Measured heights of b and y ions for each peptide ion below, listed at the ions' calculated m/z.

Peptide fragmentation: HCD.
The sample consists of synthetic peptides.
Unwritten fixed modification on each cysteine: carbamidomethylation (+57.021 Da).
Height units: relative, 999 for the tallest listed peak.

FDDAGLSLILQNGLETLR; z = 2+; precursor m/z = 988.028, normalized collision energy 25
1) [175.119, 111] (y1)
2) [389.251, 206] (y3)
3) [449.167, 87] (b4)
4) [518.293, 240] (y4)
5) [619.272, 129] (b6)
6) [688.399, 94] (y6)
7) [706.304, 97] (b7)
8) [802.442, 443] (y7)
9) [930.500, 533] (y8)
10) [932.472, 341] (b9)
11) [1043.584, 999] (y9)
12) [1045.556, 119] (b10)
13) [1156.668, 467] (y10)
14) [1269.753, 226] (y11)
15) [1356.785, 828] (y12)
16) [1526.890, 182] (y14)

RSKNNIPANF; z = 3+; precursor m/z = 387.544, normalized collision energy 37
1) [166.086, 999] (y1)
2) [243.643, 41] (b4^2)
3) [244.140, 192] (b2)
4) [280.129, 62] (y2)
5) [300.664, 421] (b5^2)
6) [357.206, 470] (b6^2)
7) [372.235, 100] (b3)
8) [405.733, 82] (b7^2)
9) [441.251, 76] (b8^2)
10) [486.278, 269] (b4)
11) [600.321, 760] (b5)
12) [713.405, 141] (b6)

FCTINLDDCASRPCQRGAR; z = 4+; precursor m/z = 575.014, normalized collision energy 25
1) [175.119, 16] (y1)
2) [308.106, 130] (b2)
3) [409.154, 28] (b3)
4) [440.212, 19] (y11^3)
5) [478.554, 21] (y12^3)
6) [516.897, 52] (y13^3)
7) [554.591, 66] (y14^3)
8) [592.606, 294] (y15^3)
9) [630.300, 280] (y16^3)
10) [636.281, 11] (b5)
11) [659.814, 10] (y11^2)
12) [663.983, 999] (y17^3)
13) [717.326, 169] (y18^3)
14) [717.328, 169] (y12^2)
15) [831.383, 15] (y14^2)
16) [888.405, 26] (y15^2)

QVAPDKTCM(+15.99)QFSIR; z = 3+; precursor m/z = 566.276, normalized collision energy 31
1) [175.119, 150] (y1)
2) [228.134, 151] (b2)
3) [288.203, 40] (y2)
4) [299.171, 62] (b3)
5) [375.235, 193] (y3)
6) [399.202, 13] (y6^2)
7) [479.218, 28] (y7^2)
8) [511.251, 10] (b5)
9) [522.303, 232] (y4)
10) [529.742, 14] (y8^2)
11) [593.789, 196] (y9^2)
12) [650.362, 157] (y5)
13) [651.302, 224] (y10^2)
14) [699.829, 999] (y11^2)
15) [735.347, 706] (y12^2)
16) [784.882, 29] (y13^2)
17) [797.397, 74] (y6)
18) [957.428, 95] (y7)
19) [1058.476, 125] (y8)
20) [1186.571, 12] (y9)
21) [1301.598, 15] (y10)

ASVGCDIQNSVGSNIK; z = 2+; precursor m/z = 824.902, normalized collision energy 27
1) [147.113, 450] (y1)
2) [260.197, 200] (y2)
3) [315.166, 206] (b4)
4) [461.272, 219] (y4)
5) [518.293, 968] (y5)
6) [617.362, 204] (y6)
7) [696.333, 232] (y13^2)
8) [704.394, 500] (y7)
9) [745.867, 432] (y14^2)
10) [818.437, 761] (y8)
11) [946.495, 999] (y9)
12) [1059.579, 354] (y10)
13) [1174.606, 616] (y11)
14) [1391.658, 656] (y13)

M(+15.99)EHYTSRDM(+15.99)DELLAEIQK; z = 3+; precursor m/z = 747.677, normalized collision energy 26
1) [147.113, 316] (y1)
2) [275.171, 140] (y2)
3) [277.085, 101] (b2)
4) [388.255, 120] (y3)
5) [414.144, 118] (b3)
6) [649.742, 114] (b10^2)
7) [678.255, 62] (b5)
8) [701.419, 79] (y6)
9) [714.264, 116] (b11^2)
10) [738.872, 205] (y12^2)
11) [770.806, 258] (b12^2)
12) [782.388, 53] (y13^2)
13) [814.503, 74] (y7)
14) [827.348, 387] (b13^2)
15) [832.912, 286] (y14^2)
16) [862.866, 200] (b14^2)
17) [914.443, 310] (y15^2)
18) [927.388, 999] (b15^2)
19) [943.546, 100] (y8)
20) [982.973, 315] (y16^2)
21) [983.930, 89] (b16^2)
22) [1047.959, 70] (b17^2)

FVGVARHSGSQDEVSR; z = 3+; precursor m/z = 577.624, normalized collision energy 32
1) [175.119, 14] (y1)
2) [247.144, 56] (b2)
3) [262.151, 8] (y2)
4) [304.166, 22] (b3)
5) [361.219, 14] (y3)
6) [367.177, 1] (y6^2)
7) [403.234, 2] (b4)
8) [427.735, 3] (b8^2)
9) [456.246, 4] (b9^2)
10) [490.262, 43] (y4)
11) [499.762, 3] (b10^2)
12) [551.250, 8] (y10^2)
13) [563.791, 2] (b11^2)
14) [605.289, 21] (y5)
15) [621.305, 7] (b12^2)
16) [629.300, 13] (y11^2)
17) [630.372, 3] (b6)
18) [664.819, 99] (y12^2)
19) [685.826, 5] (b13^2)
20) [714.353, 34] (y13^2)
21) [733.348, 9] (y6)
22) [735.360, 13] (b14^2)
23) [742.864, 999] (y14^2)
24) [767.431, 6] (b7)
25) [792.398, 121] (y15^2)
26) [820.380, 8] (y7)
27) [854.463, 1] (b8)
28) [877.401, 15] (y8)
29) [911.485, 1] (b9)
30) [964.433, 11] (y9)
31) [998.517, 1] (b10)
32) [1101.492, 11] (y10)

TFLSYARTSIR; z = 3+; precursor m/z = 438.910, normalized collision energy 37
1) [175.119, 394] (y1)
2) [249.123, 147] (b2)
3) [288.203, 25] (y2)
4) [316.696, 14] (y5^2)
5) [352.214, 45] (y6^2)
6) [375.235, 41] (y3)
7) [433.746, 96] (y7^2)
8) [476.283, 137] (y4)
9) [477.262, 534] (y8^2)
10) [533.804, 999] (y9^2)
11) [607.338, 177] (y10^2)
12) [703.421, 6] (y6)
13) [866.484, 6] (y7)
14) [953.516, 6] (y8)

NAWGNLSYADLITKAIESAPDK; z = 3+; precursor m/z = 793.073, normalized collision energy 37
1) [147.113, 255] (y1)
2) [186.087, 304] (b2)
3) [262.140, 175] (y2)
4) [359.193, 999] (y3)
5) [372.167, 294] (b3)
6) [429.188, 103] (b4)
7) [430.230, 121] (y4)
8) [517.262, 235] (y5)
9) [646.304, 206] (y6)
10) [759.388, 158] (y7)
11) [817.935, 69] (y15^2)
12) [830.425, 364] (y8)
13) [861.451, 138] (y16^2)
14) [958.520, 216] (y9)
15) [1059.568, 449] (y10)
16) [1172.652, 270] (y11)
17) [1285.736, 101] (y12)
18) [1400.763, 128] (y13)
19) [1471.800, 99] (y14)

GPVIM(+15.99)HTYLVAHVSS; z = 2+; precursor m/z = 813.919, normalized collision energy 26
1) [155.081, 59] (b2)
2) [254.150, 113] (b3)
3) [367.234, 79] (b4)
4) [429.209, 201] (y4)
5) [500.246, 227] (y5)
6) [514.269, 76] (b5)
7) [564.299, 53] (b10^2)
8) [599.315, 66] (y6)
9) [599.818, 47] (b11^2)
10) [630.806, 43] (y11^2)
11) [651.328, 71] (b6)
12) [668.348, 999] (b12^2)
13) [687.348, 133] (y12^2)
14) [717.882, 970] (b13^2)
15) [736.882, 35] (y13^2)
16) [761.398, 465] (b14^2)
17) [785.408, 55] (y14^2)
18) [875.462, 42] (y8)
19) [915.439, 37] (b8)
20) [976.510, 73] (y9)
21) [1028.523, 103] (b9)
22) [1113.569, 139] (y10)
23) [1127.592, 180] (b10)
24) [1198.629, 375] (b11)
25) [1260.604, 104] (y11)
26) [1373.688, 38] (y12)